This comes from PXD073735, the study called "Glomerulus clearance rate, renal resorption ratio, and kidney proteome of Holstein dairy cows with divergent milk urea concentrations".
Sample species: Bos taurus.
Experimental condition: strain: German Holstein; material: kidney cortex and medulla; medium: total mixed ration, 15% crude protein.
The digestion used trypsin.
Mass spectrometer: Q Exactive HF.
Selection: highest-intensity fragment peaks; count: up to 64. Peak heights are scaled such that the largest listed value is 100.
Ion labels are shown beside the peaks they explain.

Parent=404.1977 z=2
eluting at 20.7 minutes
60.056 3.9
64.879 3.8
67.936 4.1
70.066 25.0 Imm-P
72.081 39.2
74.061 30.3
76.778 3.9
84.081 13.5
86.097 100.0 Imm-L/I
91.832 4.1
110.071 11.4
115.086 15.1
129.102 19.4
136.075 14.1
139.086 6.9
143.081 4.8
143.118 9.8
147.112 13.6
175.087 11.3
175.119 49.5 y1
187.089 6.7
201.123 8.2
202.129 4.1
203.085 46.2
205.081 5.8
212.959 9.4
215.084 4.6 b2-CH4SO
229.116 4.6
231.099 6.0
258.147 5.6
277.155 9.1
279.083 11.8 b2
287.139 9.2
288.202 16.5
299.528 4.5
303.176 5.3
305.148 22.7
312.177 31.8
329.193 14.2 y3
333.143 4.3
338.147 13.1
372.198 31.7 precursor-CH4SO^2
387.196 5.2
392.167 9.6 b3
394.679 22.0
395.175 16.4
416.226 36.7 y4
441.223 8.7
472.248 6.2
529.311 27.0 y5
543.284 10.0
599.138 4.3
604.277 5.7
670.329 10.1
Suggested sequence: M[+15.9949]MISPGR
Posterior probability: 0.70
Other contenders: MM[+15.9949]ISPGR - 0.15
Protein: Secernin-3 (SCRN3, Q17QS0)
Protein positions: 233-239
Taxon: Bos taurus
Neutral mass: 806.381 Da